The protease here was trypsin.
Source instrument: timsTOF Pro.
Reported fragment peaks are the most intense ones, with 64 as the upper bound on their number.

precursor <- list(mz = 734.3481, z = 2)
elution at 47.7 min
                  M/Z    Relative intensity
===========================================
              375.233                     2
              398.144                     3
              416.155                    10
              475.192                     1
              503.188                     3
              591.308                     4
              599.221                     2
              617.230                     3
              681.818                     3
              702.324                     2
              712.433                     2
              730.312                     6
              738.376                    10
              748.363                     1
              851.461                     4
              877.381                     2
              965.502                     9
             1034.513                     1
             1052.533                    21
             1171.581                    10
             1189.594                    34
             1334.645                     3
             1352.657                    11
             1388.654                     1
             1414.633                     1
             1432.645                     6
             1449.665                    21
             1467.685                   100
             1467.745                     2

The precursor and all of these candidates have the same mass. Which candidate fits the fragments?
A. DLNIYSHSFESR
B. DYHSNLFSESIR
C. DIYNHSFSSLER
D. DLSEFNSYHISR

Candidate B: DYHSNLFSESIR. How many b and y ions does each candidate match? 1 for A, 13 for B, 5 for C and 2 for D.

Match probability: 99%
Interpreted peaks: 1467.685 = precursor, 1189.594 = y10, 1052.533 = y9, 1352.657 = y11, 416.155 = b3, 738.376 = y6, 1171.581 = y10-H2O, 965.502 = y8, 730.312 = b6, 851.461 = y7, 591.308 = y5, 503.188 = b4, 1334.645 = y11-H2O, 617.230 = b5, 398.144 = b3-H2O, 599.221 = b5-H2O, 877.381 = b7, 375.233 = y3, 702.324 = a6, 475.192 = a4